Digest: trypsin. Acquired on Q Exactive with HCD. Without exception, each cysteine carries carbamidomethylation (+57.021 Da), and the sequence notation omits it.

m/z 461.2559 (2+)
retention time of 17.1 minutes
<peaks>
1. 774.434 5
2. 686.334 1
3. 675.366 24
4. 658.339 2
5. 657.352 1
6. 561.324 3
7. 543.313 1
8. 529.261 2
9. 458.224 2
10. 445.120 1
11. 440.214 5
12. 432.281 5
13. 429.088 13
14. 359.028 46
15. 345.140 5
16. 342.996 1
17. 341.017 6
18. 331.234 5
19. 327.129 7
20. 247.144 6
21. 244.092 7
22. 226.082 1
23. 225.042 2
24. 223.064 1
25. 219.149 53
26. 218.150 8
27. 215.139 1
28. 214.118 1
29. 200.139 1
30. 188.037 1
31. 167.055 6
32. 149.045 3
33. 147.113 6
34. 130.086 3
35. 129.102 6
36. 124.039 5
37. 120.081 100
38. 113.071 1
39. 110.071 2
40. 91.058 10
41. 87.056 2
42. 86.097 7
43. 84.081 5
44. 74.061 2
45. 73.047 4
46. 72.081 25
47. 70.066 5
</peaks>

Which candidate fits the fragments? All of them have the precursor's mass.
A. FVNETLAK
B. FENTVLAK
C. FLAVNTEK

FVNETLAK, choice A. Series b and y, matched ions: 8 for A, 4 for B and 2 for C.

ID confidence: very strong
Assignments: 147.113 [y1+] | 218.150 [y2+] | 331.234 [y3+] | 432.281 [y4+] | 561.324 [y5+] | 675.366 [y6+] | 774.434 [y7+] | 247.144 [b2+] | 129.102 [y1-H2O+] | 130.086 [y1-NH3+] | 200.139 [y2-H2O+] | 543.313 [y5-H2O+] | 657.352 [y6-H2O+] | 658.339 [y6-NH3+] | 219.149 [a2+] | 214.118 [int VN] | 215.139 [int TL] | 226.082 [int NE-H2O] | 244.092 [int NE] | 327.129 [int NET-H2O] | 345.140 [int NET] | 458.224 [int NETL] | 72.081 [immonium V] | 74.061 [immonium T] | 84.081 [immonium K-NH3] | 86.097 [immonium L/I] | 87.056 [immonium N] | 120.081 [immonium F]